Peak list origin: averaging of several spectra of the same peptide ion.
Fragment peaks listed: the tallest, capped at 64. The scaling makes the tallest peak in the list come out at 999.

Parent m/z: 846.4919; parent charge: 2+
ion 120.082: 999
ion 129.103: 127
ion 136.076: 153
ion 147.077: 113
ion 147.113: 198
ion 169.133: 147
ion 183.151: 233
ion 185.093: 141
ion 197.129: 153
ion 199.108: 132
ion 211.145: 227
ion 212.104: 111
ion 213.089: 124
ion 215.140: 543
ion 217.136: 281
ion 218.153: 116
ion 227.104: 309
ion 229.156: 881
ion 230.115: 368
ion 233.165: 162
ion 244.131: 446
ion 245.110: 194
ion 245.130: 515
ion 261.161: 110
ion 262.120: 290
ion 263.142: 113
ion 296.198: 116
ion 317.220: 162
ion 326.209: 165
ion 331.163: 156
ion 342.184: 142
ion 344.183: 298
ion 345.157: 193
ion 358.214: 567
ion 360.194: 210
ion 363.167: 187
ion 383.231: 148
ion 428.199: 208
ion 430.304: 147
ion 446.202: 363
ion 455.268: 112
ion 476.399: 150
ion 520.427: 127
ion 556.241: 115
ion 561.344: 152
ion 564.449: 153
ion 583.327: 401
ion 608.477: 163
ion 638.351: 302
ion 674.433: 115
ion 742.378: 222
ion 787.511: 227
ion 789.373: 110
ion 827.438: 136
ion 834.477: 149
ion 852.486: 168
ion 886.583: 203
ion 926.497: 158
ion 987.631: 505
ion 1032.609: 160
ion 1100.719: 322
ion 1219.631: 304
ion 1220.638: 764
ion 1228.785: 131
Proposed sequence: (+43.01)-AFTTQLTVLLMLVAK
Conf.: very strong, 99%
Formula: C78H134N18O21S
Calculated monoisotopic mass: 1690.9692 Da
Backbone bonds with an ion: 13 of 14
Source protein: Glutamine--fructose-6-phosphate aminotransferase [isomerizing] (glmS, P17169)
Organism: Escherichia coli
Peaks accounted for:
* 120.08 = F immonium
* 129.10 = y1-H2O
* 147.11 = y1
* 218.15 = y2
* 262.12 = b2
* 317.22 = y3
* 331.16 = internal TTQ
* 345.16 = b3-H2O
* 358.21 = internal LLM
* 363.17 = b3
* 430.30 = y4
* 446.20 = b4-H2O
* 561.34 = y5
* 674.43 = y6
* 787.51 = y7
* 789.37 = b7-NH3
* 886.58 = y8
* 987.63 = y9
* 1100.72 = y10
* 1228.79 = y11

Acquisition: Derived from Escherichia coli. Acquired with HCD fragmentation.